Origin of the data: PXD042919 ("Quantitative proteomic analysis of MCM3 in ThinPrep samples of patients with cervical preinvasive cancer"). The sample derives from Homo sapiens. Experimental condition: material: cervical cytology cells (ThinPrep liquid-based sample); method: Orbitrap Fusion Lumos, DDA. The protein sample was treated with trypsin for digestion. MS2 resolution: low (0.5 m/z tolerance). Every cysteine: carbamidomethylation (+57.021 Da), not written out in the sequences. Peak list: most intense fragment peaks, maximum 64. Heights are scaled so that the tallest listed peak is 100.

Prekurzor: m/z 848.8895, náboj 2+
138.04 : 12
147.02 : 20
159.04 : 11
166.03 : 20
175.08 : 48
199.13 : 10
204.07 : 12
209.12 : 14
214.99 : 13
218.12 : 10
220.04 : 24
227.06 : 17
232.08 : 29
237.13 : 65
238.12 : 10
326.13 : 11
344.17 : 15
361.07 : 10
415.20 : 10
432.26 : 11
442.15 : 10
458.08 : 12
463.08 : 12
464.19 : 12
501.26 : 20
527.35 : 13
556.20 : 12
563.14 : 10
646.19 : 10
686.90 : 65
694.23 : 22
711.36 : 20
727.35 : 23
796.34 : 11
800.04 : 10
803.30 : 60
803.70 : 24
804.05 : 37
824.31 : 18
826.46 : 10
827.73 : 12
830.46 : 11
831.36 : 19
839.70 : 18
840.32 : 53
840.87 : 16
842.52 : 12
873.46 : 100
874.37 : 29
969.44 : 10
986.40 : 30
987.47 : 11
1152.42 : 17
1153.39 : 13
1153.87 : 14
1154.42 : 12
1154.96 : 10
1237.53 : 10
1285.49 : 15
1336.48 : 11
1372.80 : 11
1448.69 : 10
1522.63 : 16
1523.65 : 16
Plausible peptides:
1) ACYCRIPACIAGER: high, 99%
Modified residues: only the fixed ones; Formula: C69H113N23O21S3; Share of listed intensity explained: 41%; Bond coverage: 7 of 13; Source protein: Neutrophil defensin 1 (DEFA1, P59665); Residues: 65-78; Specificity: one end was not made by the enzyme; Order not fixed by the main ion series: A1-C2, Y3-R5, P7-C9, G12-E13
Fragment annotation: 175.08 is y1, 361.07 is y3, 432.26 is y4, 873.46 is y8, 986.40 is y9, 232.08 is b2, 711.36 is b5, 824.31 is b6, 1152.42 is b9, 1336.48 is b11, 1522.63 is b13, 344.17 is y3-NH3, 415.20 is y4-NH3, 969.44 is y9-NH3, 694.23 is b5-NH3, 204.07 is a2, 796.34 is a6, 1237.53 is a10, 840.32 is precursor-H2O++, 874.37 is y8 isotope, 987.47 is y9 isotope, 1153.39 is b9 isotope, 1523.65 is b13 isotope